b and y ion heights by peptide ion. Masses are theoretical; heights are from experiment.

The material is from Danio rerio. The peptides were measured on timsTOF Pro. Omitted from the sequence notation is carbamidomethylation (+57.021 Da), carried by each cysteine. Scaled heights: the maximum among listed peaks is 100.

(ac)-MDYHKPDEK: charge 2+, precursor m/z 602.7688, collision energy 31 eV
<pre>
276.16 : 31.0 = y2
289.09 : 32.5 = b2
391.18 : 52.7 = y3
452.15 : 21.7 = b3
488.24 : 100.0 = y4
589.21 : 33.5 = b4
616.33 : 60.6 = y5
717.30 : 25.1 = b5
753.39 : 53.2 = y6
814.36 : 5.9 = b6
916.45 : 5.9 = y7
929.38 : 25.1 = b7
1031.48 : 23.6 = y8
1058.42 : 22.7 = b8
</pre>

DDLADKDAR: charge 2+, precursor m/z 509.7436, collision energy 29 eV
<pre>
231.06 : 48.9 = b2
246.16 : 78.3 = y2
344.15 : 63.0 = b3
361.18 : 92.4 = y3
415.18 : 30.4 = b4
489.28 : 67.4 = y4
530.21 : 37.0 = b5
604.30 : 75.0 = y5
658.30 : 100.0 = b6
675.34 : 97.8 = y6
773.33 : 9.8 = b7
788.43 : 43.5 = y7
844.37 : 42.4 = b8
903.45 : 41.3 = y8
</pre>

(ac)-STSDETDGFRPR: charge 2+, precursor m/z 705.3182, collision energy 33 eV
<pre>
231.10 : 86.8 = b2
272.17 : 67.9 = y2
318.13 : 67.9 = b3
428.27 : 98.1 = y3
433.16 : 24.5 = b4
562.20 : 35.8 = b5
575.34 : 77.3 = y4
632.36 : 100.0 = y5
663.25 : 96.2 = b6
747.39 : 58.5 = y6
835.30 : 18.9 = b8
848.44 : 62.3 = y7
977.48 : 94.3 = y8
1138.46 : 17.0 = b10
</pre>

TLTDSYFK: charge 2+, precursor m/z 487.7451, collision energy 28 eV
<pre>
215.14 : 20.5 = b2
294.18 : 89.4 = y2
457.24 : 31.8 = y3
544.28 : 100.0 = y4
659.30 : 52.3 = y5
681.31 : 22.0 = b6
760.35 : 91.7 = y6
873.44 : 11.4 = y7
</pre>

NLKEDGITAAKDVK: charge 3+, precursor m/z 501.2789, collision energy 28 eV
<pre>
228.13 : 3.7 = b2
246.18 : 100.0 = y2
316.19 : 25.5 = y6(2+)
329.16 : 24.0 = b6(2+)
356.23 : 18.8 = b3
361.21 : 31.7 = y3
366.72 : 22.1 = y7(2+)
423.26 : 18.8 = y8(2+)
436.23 : 8.9 = b8(2+)
471.75 : 13.3 = b9(2+)
485.27 : 35.8 = b4
489.30 : 14.0 = y4
507.27 : 19.9 = b10(2+)
509.28 : 41.0 = y10(2+)
560.34 : 42.4 = y5
573.80 : 18.4 = y11(2+)
600.30 : 18.8 = b5
628.83 : 17.0 = b12(2+)
631.38 : 31.7 = y6
637.85 : 26.9 = y12(2+)
657.32 : 41.0 = b6
678.36 : 20.7 = b13(2+)
694.39 : 35.8 = y13(2+)
732.43 : 24.0 = y7
770.40 : 21.0 = b7
845.51 : 4.1 = y8
871.45 : 7.4 = b8
902.53 : 3.3 = y9
1013.53 : 8.9 = b10
1017.56 : 8.9 = y10
1146.60 : 11.4 = y11
</pre>